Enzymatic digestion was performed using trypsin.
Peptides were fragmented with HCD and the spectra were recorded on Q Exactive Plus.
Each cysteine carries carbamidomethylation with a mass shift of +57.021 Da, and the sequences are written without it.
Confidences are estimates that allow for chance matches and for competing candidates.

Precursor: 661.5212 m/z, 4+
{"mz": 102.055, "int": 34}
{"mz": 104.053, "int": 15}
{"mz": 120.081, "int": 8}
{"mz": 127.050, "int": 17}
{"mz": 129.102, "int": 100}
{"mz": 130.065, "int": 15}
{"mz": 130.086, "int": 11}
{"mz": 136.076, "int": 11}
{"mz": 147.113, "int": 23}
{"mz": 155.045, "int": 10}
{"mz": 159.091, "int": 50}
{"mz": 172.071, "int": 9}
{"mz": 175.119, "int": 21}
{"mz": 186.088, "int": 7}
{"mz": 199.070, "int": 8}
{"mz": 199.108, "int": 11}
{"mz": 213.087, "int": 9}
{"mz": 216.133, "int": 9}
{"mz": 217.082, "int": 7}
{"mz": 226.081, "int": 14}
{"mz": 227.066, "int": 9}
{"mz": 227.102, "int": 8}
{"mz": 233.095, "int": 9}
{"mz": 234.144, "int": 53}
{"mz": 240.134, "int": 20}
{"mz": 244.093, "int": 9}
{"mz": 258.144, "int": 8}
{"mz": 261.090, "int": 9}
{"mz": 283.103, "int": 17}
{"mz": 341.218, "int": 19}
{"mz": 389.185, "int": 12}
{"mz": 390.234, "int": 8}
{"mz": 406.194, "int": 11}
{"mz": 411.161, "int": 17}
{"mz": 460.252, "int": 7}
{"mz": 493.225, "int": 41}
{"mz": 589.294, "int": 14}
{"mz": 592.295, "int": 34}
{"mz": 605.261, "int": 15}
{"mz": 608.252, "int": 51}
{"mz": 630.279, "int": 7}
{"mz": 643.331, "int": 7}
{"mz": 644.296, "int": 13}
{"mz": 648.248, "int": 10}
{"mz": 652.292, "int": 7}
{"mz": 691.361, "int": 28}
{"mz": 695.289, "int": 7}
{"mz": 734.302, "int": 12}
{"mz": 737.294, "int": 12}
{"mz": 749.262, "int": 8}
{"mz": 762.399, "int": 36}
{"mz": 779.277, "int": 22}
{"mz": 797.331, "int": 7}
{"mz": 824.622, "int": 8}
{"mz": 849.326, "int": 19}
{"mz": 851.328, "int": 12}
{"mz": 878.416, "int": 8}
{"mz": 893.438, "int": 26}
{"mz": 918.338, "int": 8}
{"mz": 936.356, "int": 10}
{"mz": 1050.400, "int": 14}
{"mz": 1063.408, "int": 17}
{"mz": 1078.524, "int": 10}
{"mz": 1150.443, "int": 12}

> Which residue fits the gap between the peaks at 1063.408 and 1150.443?
The gap amounts to 87.035; the matching residue is serine (S) at residue mass 87.032.

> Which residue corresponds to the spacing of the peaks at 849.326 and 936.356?
Peak-to-peak difference 87.030; matches serine (S), residue mass 87.032.

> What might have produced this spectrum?
KMESEEDSNWEKSPDNEDSGDSK (prob. 98%)

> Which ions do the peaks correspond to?
y1-H2O = 129.102, y2 = 234.144, y6 = 608.252, immonium W = 159.091, y5 = 493.225, immonium E = 102.055, y1 = 147.113, b7 = 849.326, y10 = 1063.408, b5 = 605.261, immonium M = 104.053, b9 = 1050.400, y8 = 851.328, b3 = 389.185, b6 = 734.302, y11 = 1150.443, y7 = 737.294, y4 = 406.194, y1-NH3 = 130.086, b8 = 936.356, y2-H2O = 216.133, b8-H2O = 918.338, b3-H2O++ = 186.088, y13-H2O++ = 695.289, y14++ = 797.331